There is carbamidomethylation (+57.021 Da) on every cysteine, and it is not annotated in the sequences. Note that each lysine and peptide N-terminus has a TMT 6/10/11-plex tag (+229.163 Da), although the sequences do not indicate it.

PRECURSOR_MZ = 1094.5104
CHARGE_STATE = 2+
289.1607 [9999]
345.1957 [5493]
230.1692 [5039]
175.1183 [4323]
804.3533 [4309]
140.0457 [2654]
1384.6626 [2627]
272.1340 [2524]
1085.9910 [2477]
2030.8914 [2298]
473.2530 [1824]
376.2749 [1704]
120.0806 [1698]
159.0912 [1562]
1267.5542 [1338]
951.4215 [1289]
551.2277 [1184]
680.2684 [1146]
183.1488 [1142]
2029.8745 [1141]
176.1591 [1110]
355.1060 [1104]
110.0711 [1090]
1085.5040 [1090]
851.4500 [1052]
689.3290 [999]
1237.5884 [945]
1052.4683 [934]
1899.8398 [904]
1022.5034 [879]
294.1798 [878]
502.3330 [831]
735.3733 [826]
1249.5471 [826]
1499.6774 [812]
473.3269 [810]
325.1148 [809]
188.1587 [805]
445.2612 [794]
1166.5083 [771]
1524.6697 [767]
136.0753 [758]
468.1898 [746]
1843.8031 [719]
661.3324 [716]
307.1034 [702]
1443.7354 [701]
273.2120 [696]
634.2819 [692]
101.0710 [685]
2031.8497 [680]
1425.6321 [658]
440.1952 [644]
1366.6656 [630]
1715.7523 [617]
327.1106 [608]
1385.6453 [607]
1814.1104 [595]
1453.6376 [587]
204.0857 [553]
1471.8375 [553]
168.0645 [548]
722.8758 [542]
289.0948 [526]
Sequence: DQSEDFTNTWAFLDNR
Match confidence: 0.99
Other candidates: none
Elemental formula: C93[13C]4H139N24[15N]O33 | Error: -0.4 ppm | Matched intensity: 66% | Backbone bonds with an ion: 12 of 15 | Organism: Nematostella vectensis | Order not fixed by the main ion series: S3-E4, F12-D14
Explained peaks: 289.1607 is y2, 345.1957 is b1, 230.1692 is cleaved tag, 175.1183 is y1, 804.3533 is b5, 1384.6626 is y11, 272.1340 is y2-NH3, 1085.9910 is precursor-NH3++, 473.2530 is b2, 120.0806 is immonium F, 159.0912 is immonium W, 1267.5542 is b9, 951.4215 is b6, 1085.5040 is precursor-H2O++, 689.3290 is b4, 1237.5884 is y10, 1052.4683 is b7, 1899.8398 is b14, 1022.5034 is y8, 735.3733 is y6, 1249.5471 is b9-H2O, 1499.6774 is y12, 445.2612 is a2, 1166.5083 is b8, 1524.6697 is b11, 1843.8031 is y15, 661.3324 is a4, 101.0710 is immonium Q, 1425.6321 is a10, 1715.7523 is y14, 1453.6376 is b10

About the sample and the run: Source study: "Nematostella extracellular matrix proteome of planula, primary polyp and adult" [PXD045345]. Organism(s): Nematostella vectensis. Sample conditions: material: decellularized mesoglea (extracellular matrix). Digestion of the proteins employed trypsin. Source instrument: Q Exactive.